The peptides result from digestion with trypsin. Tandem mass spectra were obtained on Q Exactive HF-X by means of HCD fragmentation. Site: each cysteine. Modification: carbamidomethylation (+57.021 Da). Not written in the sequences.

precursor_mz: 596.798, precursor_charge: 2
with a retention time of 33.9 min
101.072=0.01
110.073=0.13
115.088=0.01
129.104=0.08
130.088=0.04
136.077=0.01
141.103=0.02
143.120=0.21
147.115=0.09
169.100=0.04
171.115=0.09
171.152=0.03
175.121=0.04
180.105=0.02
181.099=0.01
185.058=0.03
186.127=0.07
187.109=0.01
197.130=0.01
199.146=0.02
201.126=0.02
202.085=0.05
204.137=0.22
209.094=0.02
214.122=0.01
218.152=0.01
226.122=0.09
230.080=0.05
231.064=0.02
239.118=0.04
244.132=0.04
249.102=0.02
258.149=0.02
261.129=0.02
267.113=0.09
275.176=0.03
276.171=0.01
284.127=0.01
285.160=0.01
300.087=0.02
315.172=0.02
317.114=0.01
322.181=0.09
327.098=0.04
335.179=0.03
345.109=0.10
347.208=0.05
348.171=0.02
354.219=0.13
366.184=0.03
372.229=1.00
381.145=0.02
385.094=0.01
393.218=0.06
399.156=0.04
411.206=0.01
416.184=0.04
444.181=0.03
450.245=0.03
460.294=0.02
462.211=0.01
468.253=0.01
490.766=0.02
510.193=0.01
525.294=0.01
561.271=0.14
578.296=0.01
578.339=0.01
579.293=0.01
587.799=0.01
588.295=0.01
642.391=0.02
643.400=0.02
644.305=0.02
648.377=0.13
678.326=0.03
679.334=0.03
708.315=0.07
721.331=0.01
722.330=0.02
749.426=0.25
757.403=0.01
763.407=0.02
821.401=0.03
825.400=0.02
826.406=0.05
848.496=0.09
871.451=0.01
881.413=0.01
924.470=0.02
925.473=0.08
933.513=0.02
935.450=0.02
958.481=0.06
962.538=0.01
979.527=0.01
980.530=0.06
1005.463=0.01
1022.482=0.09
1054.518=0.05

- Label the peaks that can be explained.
  y1 at 147.12 | y3 at 335.18 | y5 at 561.27 | y6 at 708.32 | y7 at 821.40 | y7 2+ at 411.21 | y8 at 935.45 | y9 at 1022.48 | b2 at 171.12 | b3 at 258.15 | y1-H2O at 129.10 | y1-NH3 at 130.09 | y2-NH3 at 261.13 | y7-CH4SO at 757.40 | y8-CH4SO at 871.45 | y9-CH4SO at 958.48 | y9-NH3 at 1005.46 | b5-NH3 at 468.25 | a2 at 143.12 | prec-H2O 2+ at 587.80

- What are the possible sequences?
  AVSNIM[Oxidation]PEGMK
Estimated confidence: good, 95%
Not ruled out: nothing close